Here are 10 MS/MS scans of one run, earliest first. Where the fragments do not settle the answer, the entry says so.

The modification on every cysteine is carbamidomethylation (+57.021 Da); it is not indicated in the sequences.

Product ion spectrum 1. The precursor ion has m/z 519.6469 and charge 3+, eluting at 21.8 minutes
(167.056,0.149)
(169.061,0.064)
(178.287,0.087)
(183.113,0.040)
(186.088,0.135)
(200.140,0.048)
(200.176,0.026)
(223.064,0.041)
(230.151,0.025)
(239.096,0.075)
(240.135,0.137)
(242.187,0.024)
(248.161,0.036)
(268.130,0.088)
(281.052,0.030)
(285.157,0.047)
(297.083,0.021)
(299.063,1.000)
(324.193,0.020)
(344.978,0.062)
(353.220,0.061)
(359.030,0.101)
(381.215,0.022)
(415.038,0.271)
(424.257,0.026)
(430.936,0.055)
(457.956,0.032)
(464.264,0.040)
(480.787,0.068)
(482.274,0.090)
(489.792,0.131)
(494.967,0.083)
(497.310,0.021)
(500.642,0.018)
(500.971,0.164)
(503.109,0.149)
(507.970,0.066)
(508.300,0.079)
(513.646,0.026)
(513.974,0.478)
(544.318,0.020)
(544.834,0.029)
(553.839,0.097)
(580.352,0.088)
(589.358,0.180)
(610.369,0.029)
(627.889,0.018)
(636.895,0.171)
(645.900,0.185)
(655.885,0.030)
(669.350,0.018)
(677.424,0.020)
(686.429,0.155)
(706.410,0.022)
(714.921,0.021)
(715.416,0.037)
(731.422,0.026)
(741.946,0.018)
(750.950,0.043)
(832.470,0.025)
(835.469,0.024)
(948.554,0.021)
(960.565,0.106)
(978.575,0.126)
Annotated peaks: nothing assigned
Top candidate: unidentified
Measured neutral mass: 1555.919 Da

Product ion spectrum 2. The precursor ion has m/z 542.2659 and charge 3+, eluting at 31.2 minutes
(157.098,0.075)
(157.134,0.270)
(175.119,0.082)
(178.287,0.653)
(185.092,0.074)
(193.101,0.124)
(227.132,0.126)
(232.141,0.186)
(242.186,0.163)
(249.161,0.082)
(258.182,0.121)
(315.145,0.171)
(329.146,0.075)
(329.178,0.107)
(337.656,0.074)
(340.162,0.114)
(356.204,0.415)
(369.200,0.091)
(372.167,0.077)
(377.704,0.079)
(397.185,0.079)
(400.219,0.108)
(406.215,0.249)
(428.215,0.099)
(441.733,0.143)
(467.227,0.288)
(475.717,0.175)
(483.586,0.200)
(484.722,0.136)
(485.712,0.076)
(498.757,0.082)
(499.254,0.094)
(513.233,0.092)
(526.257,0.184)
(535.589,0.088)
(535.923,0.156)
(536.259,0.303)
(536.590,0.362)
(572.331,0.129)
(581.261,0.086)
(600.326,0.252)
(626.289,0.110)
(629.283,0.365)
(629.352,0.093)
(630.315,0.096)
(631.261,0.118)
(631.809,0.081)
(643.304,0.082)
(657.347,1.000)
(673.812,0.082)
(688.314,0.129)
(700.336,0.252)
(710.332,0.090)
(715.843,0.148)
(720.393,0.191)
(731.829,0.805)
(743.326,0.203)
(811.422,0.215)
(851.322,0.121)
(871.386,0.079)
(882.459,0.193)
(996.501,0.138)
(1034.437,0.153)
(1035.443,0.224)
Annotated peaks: 175.119 -> y1 +R, 232.141 -> y2 +G, 369.200 -> y3 +H, 629.283 -> y5 +P[Oxidation]M[Oxidation], 315.145 -> y5^2, 743.326 -> y6 +N, 372.167 -> y6^2, 871.386 -> y8 +GA, 484.722 -> y9^2 +P, 513.233 -> y10^2 +G, 356.204 -> b4, 227.132 -> b5^2 +P, 600.326 -> b6 +F, 657.347 -> b7 +G, 329.178 -> b7^2, 377.704 -> b8^2 +P, 811.422 -> b9 +G, 406.215 -> b9^2, 882.459 -> b10 +A, 441.733 -> b10^2, 996.501 -> b11 +N, 498.757 -> b11^2, 688.314 -> b14-H2O^2, 572.331 -> a6, 629.352 -> a7, 536.259 -> precursor-H2O^3, 536.590 -> precursor-NH3^3, 340.162 -> int PGAN, 499.254 -> b11^2 13C
Top candidate: RAGAPFGPGANP[Oxidation]M[Oxidation]HGR, moderate; RAGAPFGPGANPM[Oxidation]H[Oxidation]GR, very low
Measured neutral mass: 1623.776 Da

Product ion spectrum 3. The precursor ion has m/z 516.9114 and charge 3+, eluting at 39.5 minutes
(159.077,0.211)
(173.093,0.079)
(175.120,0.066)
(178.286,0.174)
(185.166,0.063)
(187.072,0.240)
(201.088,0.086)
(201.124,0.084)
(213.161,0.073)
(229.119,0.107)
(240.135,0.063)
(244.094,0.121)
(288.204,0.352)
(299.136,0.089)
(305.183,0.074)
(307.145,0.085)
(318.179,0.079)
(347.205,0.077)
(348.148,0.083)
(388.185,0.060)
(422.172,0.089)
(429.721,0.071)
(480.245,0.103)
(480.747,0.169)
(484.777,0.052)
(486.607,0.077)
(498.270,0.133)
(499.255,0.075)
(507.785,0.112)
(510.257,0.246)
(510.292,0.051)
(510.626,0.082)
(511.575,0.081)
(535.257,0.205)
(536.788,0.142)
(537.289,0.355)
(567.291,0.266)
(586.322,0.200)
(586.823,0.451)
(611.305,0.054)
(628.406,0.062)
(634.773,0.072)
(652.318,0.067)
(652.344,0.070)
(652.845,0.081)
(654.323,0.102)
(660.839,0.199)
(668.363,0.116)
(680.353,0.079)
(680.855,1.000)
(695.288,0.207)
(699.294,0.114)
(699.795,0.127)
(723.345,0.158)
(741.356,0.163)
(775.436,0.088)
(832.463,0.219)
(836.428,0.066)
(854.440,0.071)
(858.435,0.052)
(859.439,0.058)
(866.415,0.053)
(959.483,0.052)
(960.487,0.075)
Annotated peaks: 307.145 -> y2 +CK, 422.172 -> y3 +D, 535.257 -> y4 +I, 695.288 -> y5 +C, 348.148 -> y5^2, 201.088 -> b2 +EA, 741.356 -> b7, 854.440 -> b8 +L, 723.345 -> b7-H2O, 836.428 -> b8-H2O, 173.093 -> a2
Top candidate: EARPTADLCIDCK, high
PTMs: only the fixed ones
Bond coverage: 6 of 12
Measured neutral mass: 1547.712 Da

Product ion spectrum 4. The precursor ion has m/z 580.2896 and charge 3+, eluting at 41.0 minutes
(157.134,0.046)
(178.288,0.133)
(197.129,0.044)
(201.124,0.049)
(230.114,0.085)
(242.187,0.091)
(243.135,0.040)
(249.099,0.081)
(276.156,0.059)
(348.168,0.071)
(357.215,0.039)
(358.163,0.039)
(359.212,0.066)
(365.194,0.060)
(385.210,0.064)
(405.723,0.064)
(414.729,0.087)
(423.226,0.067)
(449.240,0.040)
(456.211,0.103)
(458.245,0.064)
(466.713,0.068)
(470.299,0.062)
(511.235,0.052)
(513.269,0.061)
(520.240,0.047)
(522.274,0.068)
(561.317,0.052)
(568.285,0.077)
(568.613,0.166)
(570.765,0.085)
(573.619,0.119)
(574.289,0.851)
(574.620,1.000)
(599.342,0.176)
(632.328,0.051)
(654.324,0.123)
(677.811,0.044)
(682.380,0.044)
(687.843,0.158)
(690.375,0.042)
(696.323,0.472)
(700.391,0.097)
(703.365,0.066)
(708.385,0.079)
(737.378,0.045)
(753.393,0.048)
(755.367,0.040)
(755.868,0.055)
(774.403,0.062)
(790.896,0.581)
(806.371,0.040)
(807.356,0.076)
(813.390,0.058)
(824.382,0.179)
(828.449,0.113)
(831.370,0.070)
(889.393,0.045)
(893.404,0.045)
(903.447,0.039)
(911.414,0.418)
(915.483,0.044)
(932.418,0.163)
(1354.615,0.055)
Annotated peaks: nothing assigned
Top candidate: not identified
Measured neutral mass: 1737.847 Da

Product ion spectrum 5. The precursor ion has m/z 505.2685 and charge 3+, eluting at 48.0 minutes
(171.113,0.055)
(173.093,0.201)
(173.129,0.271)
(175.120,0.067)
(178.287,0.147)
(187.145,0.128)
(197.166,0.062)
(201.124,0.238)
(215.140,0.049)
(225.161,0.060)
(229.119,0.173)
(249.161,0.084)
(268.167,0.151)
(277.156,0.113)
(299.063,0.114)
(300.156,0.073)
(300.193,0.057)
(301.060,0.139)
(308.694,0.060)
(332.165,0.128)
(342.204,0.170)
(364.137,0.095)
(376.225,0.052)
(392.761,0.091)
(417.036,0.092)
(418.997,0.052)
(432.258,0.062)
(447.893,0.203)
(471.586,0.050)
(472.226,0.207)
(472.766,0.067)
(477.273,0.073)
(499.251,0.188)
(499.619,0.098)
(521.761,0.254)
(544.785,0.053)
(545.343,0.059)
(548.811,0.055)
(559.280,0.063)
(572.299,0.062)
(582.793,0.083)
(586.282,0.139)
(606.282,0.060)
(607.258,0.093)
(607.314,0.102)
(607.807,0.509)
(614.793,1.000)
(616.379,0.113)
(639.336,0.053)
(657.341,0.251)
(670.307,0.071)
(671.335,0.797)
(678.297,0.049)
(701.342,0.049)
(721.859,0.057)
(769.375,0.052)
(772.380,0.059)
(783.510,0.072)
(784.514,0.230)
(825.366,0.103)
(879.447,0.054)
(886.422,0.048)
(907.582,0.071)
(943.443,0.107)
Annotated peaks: 175.120 -> y1 +R, 432.258 -> y3 +EK, 545.343 -> y4 +L, 616.379 -> y5 +A, 308.694 -> y5^2, 544.785 -> y9^2, 471.586 -> y12^3 +LT[Dehydrated]Q, 215.140 -> b2 +TL, 670.307 -> b6, 769.375 -> b7 +V, 187.145 -> a2
Top candidate: TLT[Dehydrated]QEDVEALEKR, very low
Measured neutral mass: 1512.784 Da

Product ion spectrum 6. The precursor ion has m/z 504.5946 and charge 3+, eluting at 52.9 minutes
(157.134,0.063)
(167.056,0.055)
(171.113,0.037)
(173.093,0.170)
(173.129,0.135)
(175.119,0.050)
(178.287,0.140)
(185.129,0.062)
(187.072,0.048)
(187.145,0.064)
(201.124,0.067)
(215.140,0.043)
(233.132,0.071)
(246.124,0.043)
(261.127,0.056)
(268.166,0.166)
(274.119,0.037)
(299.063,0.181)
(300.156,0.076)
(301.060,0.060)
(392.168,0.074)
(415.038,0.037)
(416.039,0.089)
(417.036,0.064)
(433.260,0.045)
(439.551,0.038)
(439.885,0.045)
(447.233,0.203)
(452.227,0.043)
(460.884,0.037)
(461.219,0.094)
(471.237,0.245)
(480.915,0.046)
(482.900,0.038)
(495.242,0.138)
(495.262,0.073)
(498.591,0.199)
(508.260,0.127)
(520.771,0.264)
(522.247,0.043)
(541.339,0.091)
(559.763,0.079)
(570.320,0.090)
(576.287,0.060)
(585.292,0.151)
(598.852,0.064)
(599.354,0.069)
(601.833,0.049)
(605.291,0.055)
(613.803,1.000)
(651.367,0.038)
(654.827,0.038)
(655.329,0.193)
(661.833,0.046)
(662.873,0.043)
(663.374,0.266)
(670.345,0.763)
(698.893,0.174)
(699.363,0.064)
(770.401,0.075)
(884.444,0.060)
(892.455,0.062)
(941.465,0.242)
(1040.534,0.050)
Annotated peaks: 433.260 -> y3 +MLR[Methyl], 570.320 -> y4 +H, 699.363 -> y5 +E, 770.401 -> y6 +A, 884.444 -> y7 +N, 941.465 -> y8 +G, 471.237 -> y8^2, 1040.534 -> y9 +V, 520.771 -> y9^2, 585.292 -> y10^2 +E, 613.803 -> y11^2 +G, 670.345 -> y12^2 +L, 447.233 -> y12^3, 480.915 -> y13^3 +T, 173.093 -> b2 +AT, 576.287 -> y10-H2O^2, 605.291 -> y11-NH3^2, 661.833 -> y12-NH3^2, 268.166 -> b3-H2O, 498.591 -> precursor-H2O^3, 171.113 -> int LG, 187.072 -> int GE, 187.145 -> int TL-CO, 215.140 -> int TL, 300.156 -> int LGE
Top candidate: ATLGEVGNAEHMLR[Methyl], low; ATLGEVGNAE[Methyl]HMLR, very low
Measured neutral mass: 1510.762 Da

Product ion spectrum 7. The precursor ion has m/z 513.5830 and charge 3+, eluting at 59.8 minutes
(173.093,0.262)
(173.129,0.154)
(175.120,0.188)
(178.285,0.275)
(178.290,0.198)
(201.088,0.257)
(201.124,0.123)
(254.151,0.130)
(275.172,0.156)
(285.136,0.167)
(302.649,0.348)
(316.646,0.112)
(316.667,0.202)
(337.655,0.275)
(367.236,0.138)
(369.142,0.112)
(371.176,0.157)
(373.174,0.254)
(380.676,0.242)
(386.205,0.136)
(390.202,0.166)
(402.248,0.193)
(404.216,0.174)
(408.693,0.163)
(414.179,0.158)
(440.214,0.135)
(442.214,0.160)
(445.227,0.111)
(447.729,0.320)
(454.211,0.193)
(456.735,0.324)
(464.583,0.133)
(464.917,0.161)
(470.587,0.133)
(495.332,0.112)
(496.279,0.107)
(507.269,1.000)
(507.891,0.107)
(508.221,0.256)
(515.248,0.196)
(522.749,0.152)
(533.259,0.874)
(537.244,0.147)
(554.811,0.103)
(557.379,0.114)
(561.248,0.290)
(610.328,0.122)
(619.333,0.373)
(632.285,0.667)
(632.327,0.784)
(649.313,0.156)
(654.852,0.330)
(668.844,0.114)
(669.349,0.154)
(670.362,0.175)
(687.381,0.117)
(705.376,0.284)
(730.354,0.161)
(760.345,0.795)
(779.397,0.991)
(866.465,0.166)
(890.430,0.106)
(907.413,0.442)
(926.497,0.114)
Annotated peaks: nothing assigned
Top candidate: unassigned
Measured neutral mass: 1537.727 Da

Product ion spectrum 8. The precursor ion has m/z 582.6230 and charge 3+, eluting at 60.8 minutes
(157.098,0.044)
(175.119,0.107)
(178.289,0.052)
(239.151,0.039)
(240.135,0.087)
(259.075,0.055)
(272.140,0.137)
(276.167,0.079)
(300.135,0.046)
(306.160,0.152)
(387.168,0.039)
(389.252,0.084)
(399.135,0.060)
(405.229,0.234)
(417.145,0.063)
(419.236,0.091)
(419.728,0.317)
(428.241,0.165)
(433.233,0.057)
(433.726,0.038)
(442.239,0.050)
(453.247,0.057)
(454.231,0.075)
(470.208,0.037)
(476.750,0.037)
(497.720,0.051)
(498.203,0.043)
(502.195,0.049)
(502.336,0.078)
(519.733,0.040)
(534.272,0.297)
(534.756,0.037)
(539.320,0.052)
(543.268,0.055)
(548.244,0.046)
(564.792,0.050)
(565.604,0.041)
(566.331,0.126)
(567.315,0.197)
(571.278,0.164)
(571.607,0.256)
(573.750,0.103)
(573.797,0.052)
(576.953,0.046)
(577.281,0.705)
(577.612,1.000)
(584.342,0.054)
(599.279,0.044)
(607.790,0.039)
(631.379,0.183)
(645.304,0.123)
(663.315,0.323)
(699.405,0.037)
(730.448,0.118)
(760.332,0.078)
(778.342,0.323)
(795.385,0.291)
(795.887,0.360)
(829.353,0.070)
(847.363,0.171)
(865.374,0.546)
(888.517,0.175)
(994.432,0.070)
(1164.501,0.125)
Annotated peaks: 175.119 -> y1 +R, 276.167 -> y2 +T, 389.252 -> y3 +L, 502.336 -> y4 +L, 631.379 -> y5 +E, 730.448 -> y6 +V, 888.517 -> y8 +GT
Top candidate: M[Oxidation]YMREMGTVELLTR, moderate
Measured neutral mass: 1744.847 Da

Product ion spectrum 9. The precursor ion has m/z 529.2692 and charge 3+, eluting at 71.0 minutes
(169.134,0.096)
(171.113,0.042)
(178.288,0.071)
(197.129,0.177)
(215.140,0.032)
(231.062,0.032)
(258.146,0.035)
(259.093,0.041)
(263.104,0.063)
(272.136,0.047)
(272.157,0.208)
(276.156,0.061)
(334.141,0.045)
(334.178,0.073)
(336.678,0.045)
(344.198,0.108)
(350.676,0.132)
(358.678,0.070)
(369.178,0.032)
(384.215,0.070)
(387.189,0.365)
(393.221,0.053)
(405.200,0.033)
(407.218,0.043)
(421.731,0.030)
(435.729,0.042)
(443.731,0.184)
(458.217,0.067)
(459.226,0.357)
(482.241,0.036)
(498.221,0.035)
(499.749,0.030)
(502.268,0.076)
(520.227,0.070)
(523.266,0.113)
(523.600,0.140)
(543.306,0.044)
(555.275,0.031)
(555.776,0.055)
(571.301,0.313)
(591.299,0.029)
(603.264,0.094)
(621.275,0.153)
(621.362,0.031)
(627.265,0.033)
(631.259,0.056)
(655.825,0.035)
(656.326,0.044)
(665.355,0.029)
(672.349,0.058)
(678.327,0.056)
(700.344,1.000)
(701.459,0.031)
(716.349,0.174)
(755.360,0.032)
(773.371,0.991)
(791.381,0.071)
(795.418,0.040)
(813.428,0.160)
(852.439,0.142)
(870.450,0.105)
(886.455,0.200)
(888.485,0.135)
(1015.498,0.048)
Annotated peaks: 276.156 -> y2 +EK, 405.200 -> y3 +E, 520.227 -> y4 +D, 603.264 -> y5 +T[Dehydrated], 716.349 -> y6 +L, 358.678 -> y6^2, 773.371 -> y7 +G, 387.189 -> y7^2, 886.455 -> y8 +L, 443.731 -> y8^2, 1015.498 -> y9 +E, 272.136 -> b2 +DR, 458.217 -> b3 +W, 571.301 -> b4 +L, 700.344 -> b5 +E, 350.676 -> b5^2, 813.428 -> b6 +L, 407.218 -> b6^2, 870.450 -> b7 +G, 435.729 -> b7^2, 591.299 -> b10^2 +LT[Dehydrated]D, 655.825 -> b11^2 +E, 258.146 -> y2-H2O, 755.360 -> y7-H2O, 795.418 -> b6-H2O, 852.439 -> b7-H2O, 543.306 -> a4, 672.349 -> a5, 523.266 -> precursor-H2O^3, 169.134 -> int LT[Dehydrated]-CO, 171.113 -> int LG, 197.129 -> int LT[Dehydrated], 259.093 -> int EE, 369.178 -> int GLT[Dehydrated]D, 523.600 -> precursor-H2O^3 13C, 656.326 -> b11^2 13C
Top candidate: DRWLELGLT[Dehydrated]DEEK, low
Measured neutral mass: 1584.786 Da

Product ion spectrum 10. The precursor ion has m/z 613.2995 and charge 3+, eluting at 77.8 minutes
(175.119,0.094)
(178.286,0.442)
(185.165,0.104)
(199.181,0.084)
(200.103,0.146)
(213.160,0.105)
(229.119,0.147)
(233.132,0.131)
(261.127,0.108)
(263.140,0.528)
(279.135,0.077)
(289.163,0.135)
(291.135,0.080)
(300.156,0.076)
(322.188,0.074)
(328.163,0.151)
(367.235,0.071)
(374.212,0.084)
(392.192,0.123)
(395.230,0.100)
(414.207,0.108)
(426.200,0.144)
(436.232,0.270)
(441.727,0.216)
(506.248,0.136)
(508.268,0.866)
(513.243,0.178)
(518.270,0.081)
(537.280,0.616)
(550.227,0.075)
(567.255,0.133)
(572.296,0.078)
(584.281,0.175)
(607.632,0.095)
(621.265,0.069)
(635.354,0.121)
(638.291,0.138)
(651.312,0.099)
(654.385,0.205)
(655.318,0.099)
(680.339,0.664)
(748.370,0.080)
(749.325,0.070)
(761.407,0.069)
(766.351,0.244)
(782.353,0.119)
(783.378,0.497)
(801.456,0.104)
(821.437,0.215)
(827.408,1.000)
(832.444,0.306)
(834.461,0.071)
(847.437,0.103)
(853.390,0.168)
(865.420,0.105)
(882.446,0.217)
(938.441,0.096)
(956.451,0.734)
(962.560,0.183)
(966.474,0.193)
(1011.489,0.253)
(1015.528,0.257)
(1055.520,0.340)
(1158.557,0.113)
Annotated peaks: 175.119 -> y1 +R, 289.163 -> y2 +N, 436.232 -> y3 +F, 537.280 -> y4 +T, 680.339 -> y5 +E[Methyl], 827.408 -> y6 +F, 414.207 -> y6^2, 956.451 -> y7 +E, 1055.520 -> y8 +V, 513.243 -> b5, 584.281 -> b6 +A, 655.318 -> b7 +A, 783.378 -> b8 +Q, 882.446 -> b9 +V, 1011.489 -> b10 +E, 1158.557 -> b11 +F, 938.441 -> y7-H2O, 567.255 -> b6-NH3, 638.291 -> b7-NH3, 766.351 -> b8-NH3, 865.420 -> b9-NH3, 200.103 -> int AQ, 229.119 -> int VE, 263.140 -> int FE[Methyl]-CO, 291.135 -> int FE[Methyl]
Top candidate: NGNNLAAQVEFE[Methyl]TFNR, high
PTMs: methylation on E12
Bond coverage: 11 of 15
Measured neutral mass: 1836.877 Da

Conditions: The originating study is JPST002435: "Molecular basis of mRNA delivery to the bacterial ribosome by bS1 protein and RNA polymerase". In terms of species, the sample is from Escherichia coli. Recorded for this sample: fraction: peptide SEC fraction 11. Peptides were produced with trypsin as the protease. Measured on Orbitrap Fusion Lumos (HCD).